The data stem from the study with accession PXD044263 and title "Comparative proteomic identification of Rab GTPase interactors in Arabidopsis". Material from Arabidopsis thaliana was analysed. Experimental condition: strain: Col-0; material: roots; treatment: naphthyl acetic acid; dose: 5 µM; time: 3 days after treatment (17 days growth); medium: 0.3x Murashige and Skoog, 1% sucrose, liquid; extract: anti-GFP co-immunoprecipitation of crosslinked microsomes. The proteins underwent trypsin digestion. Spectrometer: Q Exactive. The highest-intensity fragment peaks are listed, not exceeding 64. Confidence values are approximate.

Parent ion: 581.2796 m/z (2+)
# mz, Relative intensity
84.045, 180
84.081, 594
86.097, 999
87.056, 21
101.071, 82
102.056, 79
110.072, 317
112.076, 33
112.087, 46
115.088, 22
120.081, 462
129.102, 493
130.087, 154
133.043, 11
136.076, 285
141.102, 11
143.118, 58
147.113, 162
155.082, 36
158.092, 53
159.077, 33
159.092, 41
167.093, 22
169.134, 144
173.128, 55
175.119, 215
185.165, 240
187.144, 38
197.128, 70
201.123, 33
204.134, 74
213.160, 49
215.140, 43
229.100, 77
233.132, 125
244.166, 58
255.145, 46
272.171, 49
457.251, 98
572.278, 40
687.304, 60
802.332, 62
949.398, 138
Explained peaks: 175.12 is y1; 272.17 is y2; 457.25 is y4; 572.28 is y5; 687.30 is y6; 802.33 is y7; 949.40 is y8; 213.16 is b2; 158.09 is y1-NH3; 255.15 is y2-NH3; 185.17 is a2; 86.10 is imm. L/I; 87.06 is imm. N; 112.09 is imm. R-NH3; 120.08 is imm. F
Candidates:
1. VLFDDDANPR, very high, 99%
Modified residues: none; Molecular formula: C50H76N14O18; Calculated mass: 1160.5462 Da; Share of listed intensity explained: 44%; Observed mass: 1160.545 Da